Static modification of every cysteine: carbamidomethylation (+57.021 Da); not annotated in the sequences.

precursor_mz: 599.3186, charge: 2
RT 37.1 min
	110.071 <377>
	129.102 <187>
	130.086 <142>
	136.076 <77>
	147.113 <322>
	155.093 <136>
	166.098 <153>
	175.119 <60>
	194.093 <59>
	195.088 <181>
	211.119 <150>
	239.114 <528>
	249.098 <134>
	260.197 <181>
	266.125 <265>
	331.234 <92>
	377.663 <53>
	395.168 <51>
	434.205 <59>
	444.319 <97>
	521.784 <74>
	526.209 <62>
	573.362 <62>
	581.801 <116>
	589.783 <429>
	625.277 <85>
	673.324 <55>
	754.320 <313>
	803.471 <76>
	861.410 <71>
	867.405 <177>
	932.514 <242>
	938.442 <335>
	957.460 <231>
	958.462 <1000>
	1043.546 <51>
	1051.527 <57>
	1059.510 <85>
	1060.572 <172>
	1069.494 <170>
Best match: HQEMVELAIK
How sure: high
Monoisotopic mass: 1196.6223 Da | Share of listed intensity explained: 51% | Protein match: Small ribosomal subunit protein bS18 (rpsR, A0AA86DXT0) | Residues: 52-61 | Organism: Sulfurospirillum multivorans | Order not fixed by the main ion series: none
Assignments:
110.071	Imm-H
129.102	y1-H2O
130.086	y1-NH3
147.113	y1
249.098	b2-NH3
260.197	y2
266.125	b2
331.234	y3
377.663	b6++
395.168	b3
434.205	b7++
444.319	y4
521.784	y9-H2O++
526.209	b4
573.362	y5
625.277	b5
754.320	b6
803.471	y7
867.405	b7
932.514	y8
938.442	b8
1043.546	y9-NH3
1051.527	b9
1060.572	y9

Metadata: Organisms in this study: Sulfurospirillum multivorans and Sulfurospirillum cavolei NBRC 109482. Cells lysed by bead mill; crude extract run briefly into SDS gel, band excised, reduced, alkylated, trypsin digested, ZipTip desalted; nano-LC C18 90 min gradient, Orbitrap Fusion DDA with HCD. The sample: material: cells; extract: crude extract, short SDS gel cleanup. Enzyme used for proteolysis: trypsin. Fragment spectra were generated by HCD and measured on Orbitrap Fusion.